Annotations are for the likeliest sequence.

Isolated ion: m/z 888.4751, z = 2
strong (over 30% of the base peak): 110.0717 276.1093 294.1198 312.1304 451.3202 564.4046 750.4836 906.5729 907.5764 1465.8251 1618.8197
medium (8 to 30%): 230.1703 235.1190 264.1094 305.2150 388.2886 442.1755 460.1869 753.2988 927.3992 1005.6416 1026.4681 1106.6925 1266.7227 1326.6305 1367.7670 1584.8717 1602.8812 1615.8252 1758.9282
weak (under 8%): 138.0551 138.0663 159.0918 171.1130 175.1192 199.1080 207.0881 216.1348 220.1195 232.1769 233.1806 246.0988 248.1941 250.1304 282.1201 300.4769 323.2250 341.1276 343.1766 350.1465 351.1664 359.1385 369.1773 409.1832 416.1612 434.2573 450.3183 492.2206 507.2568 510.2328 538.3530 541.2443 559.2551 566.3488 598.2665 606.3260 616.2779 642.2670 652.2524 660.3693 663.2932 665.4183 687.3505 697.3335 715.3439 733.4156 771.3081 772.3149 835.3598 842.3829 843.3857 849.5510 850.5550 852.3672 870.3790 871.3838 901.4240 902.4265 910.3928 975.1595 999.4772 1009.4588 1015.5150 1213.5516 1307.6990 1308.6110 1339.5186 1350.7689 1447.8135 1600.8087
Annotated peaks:
* 451.3202 = y1 +K[+304.2071]
* 564.4046 = y2 +I
* 750.4836 = y3 +W
* 849.5510 = y4 +V
* 906.5729 = y5 +G
* 1005.6416 = y6 +V
* 1106.6925 = y7 +T
* 1266.7227 = y8 +C[+57.0215]
* 1367.7670 = y9 +T
* 312.1304 = b3 +SSH
* 409.1832 = b4 +P
* 510.2328 = b5 +T
* 771.3081 = b7 +C[+57.0215]T
* 870.3790 = b8 +V
* 927.3992 = b9 +G
* 1026.4681 = b10 +V
* 294.1198 = b3-H2O
* 492.2206 = b5-H2O
* 652.2524 = b6-H2O
* 753.2988 = b7-H2O
* 852.3672 = b8-H2O
* 842.3829 = a8
* 171.1130 = int. PT-CO
* 199.1080 = int. PT
* 235.1190 = int. HP
* 341.1276 = int. PTC[+57.0215]-H2O
* 343.1766 = int. GVW
* 359.1385 = int. PTC[+57.0215]
* 460.1869 = int. PTC[+57.0215]T
* 559.2551 = int. PTC[+57.0215]TV
* 616.2779 = int. PTC[+57.0215]TVG
* 110.0717 = imm. H
* 159.0918 = imm. W
* 305.2150 = tag ion
* 850.5550 = y4 M+1
* 907.5764 = y5 M+1
Likeliest peptide: SSHPTC[+57.0215]TVGVWIK[+304.2071]
P(correct): 99%
Mods: carbamidomethylation on C6 and a TMTpro tag on K13 | Formula: C73[13C]7H127N19[15N]2O22S | Theoretical neutral mass: 1774.9361 Da | Mass error: -0.2 ppm | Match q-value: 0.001 | Protein match: Cytochrome b-c1 complex subunit 1, mitochondrial (LOC103055348, A0A9F2MWI5) | Species: Python bivittatus | Measured neutral mass: 1774.936 Da

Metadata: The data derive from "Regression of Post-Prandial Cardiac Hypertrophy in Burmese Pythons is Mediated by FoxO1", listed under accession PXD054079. The sample was sourced from Python bivittatus. Proteins were subjected to digestion with trypsin. Measurements were performed with Q Exactive HF-X as the instrument. Fragment m/z values are singly charged equivalents where a charge could be assigned, and as recorded otherwise.